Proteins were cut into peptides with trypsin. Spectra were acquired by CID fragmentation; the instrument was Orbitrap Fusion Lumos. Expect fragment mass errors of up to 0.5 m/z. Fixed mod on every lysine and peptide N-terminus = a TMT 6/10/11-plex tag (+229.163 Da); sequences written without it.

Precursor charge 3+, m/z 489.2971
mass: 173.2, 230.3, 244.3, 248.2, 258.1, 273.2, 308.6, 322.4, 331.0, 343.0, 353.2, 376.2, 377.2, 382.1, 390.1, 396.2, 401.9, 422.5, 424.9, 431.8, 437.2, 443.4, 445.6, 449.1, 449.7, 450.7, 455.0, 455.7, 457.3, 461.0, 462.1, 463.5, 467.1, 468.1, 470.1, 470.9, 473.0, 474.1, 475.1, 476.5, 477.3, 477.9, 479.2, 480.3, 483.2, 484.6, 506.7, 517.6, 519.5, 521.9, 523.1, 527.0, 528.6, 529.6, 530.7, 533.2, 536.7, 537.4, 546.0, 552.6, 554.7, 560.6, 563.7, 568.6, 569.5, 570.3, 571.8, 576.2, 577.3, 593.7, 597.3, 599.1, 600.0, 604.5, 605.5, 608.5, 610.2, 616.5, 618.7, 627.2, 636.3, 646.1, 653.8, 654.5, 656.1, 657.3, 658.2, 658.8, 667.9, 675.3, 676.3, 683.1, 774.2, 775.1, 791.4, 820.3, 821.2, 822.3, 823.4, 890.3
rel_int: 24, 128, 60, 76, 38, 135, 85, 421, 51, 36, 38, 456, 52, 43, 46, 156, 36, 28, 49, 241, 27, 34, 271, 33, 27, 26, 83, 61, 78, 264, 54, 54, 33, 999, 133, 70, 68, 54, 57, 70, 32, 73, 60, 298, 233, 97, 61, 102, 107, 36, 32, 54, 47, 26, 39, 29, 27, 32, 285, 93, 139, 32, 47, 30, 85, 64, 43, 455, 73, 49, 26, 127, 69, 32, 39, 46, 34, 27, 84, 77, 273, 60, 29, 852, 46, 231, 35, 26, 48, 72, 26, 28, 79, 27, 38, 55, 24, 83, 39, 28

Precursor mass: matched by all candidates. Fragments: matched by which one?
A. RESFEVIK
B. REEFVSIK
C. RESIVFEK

Best fit: B
How many b and y ions does each candidate match? 4 for A, 12 for B and 4 for C.

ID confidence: highly likely
Peak assignments: 376.2 y(1), 377.2 y(1) iso1, 396.2 b(4)(2+), 445.6 b(5)(2+), 480.3 b(6)-H2O(2+), 546.0 b(7)(2+), 576.2 y(3), 577.3 y(3) iso1, 791.4 b(4)